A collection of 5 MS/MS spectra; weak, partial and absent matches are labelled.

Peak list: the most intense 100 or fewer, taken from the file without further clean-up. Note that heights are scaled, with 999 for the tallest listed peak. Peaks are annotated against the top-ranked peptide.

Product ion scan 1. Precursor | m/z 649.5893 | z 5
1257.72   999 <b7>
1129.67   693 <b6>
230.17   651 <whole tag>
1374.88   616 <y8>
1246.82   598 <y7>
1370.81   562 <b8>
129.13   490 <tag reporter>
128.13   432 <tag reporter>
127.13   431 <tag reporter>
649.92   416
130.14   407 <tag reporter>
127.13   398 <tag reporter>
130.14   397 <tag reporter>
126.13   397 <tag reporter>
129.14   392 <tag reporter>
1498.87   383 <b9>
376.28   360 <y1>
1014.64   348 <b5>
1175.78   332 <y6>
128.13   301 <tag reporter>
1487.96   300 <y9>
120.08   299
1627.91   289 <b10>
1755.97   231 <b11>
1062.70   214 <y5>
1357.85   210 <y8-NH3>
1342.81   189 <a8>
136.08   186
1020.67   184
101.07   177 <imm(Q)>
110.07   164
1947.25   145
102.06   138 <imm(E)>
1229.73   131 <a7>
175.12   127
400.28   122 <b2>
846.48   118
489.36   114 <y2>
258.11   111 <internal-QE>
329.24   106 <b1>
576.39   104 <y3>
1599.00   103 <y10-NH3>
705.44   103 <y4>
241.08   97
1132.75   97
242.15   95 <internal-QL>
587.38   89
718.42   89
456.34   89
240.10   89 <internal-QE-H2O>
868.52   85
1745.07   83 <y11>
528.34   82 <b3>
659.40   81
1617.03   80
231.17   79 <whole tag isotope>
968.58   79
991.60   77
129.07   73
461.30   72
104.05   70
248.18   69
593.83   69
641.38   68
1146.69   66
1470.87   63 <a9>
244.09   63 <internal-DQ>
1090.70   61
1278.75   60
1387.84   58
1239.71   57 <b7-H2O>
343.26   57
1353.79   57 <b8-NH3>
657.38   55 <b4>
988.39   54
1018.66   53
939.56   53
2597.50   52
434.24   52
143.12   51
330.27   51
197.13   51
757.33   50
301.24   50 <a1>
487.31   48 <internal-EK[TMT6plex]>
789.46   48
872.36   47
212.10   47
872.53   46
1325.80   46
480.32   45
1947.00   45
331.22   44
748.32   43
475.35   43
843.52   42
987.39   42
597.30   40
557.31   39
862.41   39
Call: [TMT6plex]-VAQEK[TMT6plex]DQLQEQLQALK[TMT6plex]ESLK[TMT6plex] picked at isotope +1
Confidence in the match: 99%
Other contenders: none close
Monoisotopic mass: 3241.9057 Da; Precursor neutral mass: 3242.910 Da (M+1 peak)

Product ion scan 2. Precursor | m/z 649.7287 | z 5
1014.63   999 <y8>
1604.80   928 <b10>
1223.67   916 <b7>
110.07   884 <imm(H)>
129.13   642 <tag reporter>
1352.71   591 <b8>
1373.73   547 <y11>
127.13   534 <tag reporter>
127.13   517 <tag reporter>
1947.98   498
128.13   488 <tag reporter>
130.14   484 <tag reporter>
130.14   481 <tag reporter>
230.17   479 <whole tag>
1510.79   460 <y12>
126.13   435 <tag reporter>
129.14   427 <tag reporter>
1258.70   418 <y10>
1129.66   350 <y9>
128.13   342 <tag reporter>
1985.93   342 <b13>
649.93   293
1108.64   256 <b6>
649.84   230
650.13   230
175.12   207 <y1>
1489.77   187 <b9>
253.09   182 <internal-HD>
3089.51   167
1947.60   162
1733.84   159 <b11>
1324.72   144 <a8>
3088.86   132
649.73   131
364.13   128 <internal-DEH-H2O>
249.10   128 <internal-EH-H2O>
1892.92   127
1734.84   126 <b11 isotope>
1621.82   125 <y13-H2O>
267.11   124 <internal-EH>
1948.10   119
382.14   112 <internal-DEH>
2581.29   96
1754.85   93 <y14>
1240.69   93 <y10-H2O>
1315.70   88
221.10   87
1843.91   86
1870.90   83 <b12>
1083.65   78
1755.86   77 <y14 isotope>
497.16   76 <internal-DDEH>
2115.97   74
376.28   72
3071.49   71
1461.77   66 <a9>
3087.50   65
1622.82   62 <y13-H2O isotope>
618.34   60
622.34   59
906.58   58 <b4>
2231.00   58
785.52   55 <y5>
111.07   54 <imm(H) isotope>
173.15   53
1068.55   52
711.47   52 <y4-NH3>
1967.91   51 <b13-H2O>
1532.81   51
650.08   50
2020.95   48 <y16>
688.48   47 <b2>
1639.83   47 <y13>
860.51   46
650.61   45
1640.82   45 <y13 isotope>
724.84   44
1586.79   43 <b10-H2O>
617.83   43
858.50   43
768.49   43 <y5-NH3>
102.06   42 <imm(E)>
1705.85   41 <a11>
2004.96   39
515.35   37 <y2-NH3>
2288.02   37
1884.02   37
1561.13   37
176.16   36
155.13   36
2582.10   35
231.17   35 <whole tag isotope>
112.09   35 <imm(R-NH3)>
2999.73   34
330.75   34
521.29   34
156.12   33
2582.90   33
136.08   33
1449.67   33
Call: [TMT6plex]-TK[TMT6plex]FASDDEHDEHDEN[Deamidated]GATGPVK[TMT6plex]R picked at isotope +1
Confidence in the match: 90%
Other contenders: none close
Monoisotopic mass: 3242.6048 Da; Precursor neutral mass: 3243.607 Da (M+1 peak)

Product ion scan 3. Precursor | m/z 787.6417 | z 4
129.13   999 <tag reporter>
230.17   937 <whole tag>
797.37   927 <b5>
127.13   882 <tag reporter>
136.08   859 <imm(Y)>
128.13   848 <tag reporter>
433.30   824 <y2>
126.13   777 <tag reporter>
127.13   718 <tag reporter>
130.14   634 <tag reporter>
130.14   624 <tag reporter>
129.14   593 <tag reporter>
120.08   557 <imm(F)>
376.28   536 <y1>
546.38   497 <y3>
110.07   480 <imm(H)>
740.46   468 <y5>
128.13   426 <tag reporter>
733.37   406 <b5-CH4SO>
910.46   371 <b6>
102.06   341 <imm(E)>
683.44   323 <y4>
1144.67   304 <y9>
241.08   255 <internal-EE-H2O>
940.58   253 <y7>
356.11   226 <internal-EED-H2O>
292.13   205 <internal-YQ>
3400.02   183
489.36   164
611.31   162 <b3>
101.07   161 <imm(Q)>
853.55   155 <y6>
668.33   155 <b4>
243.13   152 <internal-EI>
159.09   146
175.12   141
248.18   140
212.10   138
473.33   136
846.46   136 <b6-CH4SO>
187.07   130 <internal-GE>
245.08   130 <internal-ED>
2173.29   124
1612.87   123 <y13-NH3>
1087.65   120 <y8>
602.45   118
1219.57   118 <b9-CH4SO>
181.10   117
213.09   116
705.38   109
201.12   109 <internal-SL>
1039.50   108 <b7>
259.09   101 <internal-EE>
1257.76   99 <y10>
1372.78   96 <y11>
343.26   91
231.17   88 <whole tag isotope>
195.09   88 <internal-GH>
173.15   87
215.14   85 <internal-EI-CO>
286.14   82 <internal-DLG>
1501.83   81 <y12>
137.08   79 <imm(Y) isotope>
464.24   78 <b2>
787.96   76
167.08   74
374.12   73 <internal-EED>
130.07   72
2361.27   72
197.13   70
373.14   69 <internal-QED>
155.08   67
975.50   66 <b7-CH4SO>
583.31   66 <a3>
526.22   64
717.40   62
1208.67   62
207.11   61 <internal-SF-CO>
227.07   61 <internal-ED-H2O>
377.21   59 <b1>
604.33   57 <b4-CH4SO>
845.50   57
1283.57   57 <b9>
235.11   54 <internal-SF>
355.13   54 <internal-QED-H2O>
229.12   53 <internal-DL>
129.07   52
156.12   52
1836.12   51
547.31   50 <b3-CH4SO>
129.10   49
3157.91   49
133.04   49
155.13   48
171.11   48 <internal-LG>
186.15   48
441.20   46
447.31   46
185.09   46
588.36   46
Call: [TMT6plex]-M[Oxidation]SFGEIEEDAYQEDLGFSLGHLGK[TMT6plex] picked at isotope +1
Confidence in the match: 99%
Other contenders: none close
Monoisotopic mass: 3145.5320 Da; Precursor neutral mass: 3146.538 Da (M+1 peak)

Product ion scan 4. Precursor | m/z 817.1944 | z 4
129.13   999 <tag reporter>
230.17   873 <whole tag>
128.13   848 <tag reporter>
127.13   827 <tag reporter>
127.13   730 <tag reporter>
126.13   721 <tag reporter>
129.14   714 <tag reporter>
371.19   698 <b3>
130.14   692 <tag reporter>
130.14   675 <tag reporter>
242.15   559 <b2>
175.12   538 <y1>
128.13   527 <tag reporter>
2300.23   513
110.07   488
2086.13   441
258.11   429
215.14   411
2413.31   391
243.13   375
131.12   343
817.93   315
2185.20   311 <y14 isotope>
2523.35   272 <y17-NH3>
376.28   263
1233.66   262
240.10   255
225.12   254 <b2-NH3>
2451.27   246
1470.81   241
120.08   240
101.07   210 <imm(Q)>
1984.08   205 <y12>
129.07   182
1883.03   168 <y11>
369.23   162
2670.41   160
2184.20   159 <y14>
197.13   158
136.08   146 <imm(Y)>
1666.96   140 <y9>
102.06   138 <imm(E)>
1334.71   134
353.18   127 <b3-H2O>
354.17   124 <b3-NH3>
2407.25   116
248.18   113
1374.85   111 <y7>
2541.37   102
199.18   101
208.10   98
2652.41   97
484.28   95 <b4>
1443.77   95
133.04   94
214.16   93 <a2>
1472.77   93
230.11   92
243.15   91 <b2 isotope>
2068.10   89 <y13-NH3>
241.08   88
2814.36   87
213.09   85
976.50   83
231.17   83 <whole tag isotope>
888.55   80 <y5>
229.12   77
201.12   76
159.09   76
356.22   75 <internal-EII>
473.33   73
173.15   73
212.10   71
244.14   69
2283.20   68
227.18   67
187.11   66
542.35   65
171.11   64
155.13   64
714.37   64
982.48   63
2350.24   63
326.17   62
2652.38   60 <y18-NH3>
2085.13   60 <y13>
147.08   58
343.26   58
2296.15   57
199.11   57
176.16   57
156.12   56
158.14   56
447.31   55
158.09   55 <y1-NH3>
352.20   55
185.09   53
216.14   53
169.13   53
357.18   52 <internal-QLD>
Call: IQEIIEQLDVTTSEYEK[TMT6plex]EK[TMT6plex]LNER
Confidence in the match: 99%
Other contenders: none close
Monoisotopic mass: 3264.7495 Da; Mass error: -0.3 ppm; Precursor neutral mass: 3264.748 Da

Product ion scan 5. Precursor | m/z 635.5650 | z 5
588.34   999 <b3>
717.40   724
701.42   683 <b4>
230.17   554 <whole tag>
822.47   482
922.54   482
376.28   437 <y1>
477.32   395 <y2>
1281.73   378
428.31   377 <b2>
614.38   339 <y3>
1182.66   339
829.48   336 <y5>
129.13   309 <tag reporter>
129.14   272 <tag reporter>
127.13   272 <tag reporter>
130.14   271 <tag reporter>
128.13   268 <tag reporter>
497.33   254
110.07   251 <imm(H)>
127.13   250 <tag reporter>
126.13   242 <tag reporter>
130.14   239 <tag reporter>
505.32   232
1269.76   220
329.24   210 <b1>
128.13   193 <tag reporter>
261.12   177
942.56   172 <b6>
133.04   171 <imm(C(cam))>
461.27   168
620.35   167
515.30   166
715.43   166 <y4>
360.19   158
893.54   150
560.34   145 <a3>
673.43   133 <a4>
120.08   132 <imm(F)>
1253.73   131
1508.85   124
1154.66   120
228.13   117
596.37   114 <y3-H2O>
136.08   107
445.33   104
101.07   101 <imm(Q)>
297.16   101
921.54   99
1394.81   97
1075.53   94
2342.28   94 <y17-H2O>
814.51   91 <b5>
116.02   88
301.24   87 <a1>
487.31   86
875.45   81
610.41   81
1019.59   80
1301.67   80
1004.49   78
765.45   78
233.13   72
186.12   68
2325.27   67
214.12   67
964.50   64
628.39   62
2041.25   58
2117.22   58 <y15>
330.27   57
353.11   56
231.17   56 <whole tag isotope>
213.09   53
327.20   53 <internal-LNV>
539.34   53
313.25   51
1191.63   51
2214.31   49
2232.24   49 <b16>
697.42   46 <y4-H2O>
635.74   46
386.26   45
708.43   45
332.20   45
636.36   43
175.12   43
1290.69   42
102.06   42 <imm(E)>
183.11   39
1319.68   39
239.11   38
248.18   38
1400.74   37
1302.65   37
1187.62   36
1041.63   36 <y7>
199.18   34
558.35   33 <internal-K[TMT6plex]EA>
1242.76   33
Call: [TMT6plex]-VVC[Carbamidomethyl]LIQN[Deamidated]GSFK[TMT6plex]EALNVINTHTK[TMT6plex]
Confidence in the match: 75%
Other contenders: [TMT6plex]-VVC[Carbamidomethyl]LIQNGSFK[TMT6plex]EALN[Deamidated]VINTHTK[TMT6plex], probability 10%; anything else, probability 15%
Precursor neutral mass: 3172.789 Da

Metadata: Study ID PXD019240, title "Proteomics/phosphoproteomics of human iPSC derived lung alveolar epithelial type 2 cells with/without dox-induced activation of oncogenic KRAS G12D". Species of origin: Homo sapiens. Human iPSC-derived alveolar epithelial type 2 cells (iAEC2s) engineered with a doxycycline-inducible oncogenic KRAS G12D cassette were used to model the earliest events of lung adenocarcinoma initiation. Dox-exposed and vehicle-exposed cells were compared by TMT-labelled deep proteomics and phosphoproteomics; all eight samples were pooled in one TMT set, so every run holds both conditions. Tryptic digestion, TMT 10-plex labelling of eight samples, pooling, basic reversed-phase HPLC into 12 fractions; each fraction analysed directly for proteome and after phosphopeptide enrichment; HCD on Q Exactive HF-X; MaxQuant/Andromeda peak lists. Peptides were produced with trypsin as the protease. Measured on Q Exactive HF-X. Multiply charged fragments may be listed at their singly charged m/z, since the data were charge-deconvoluted.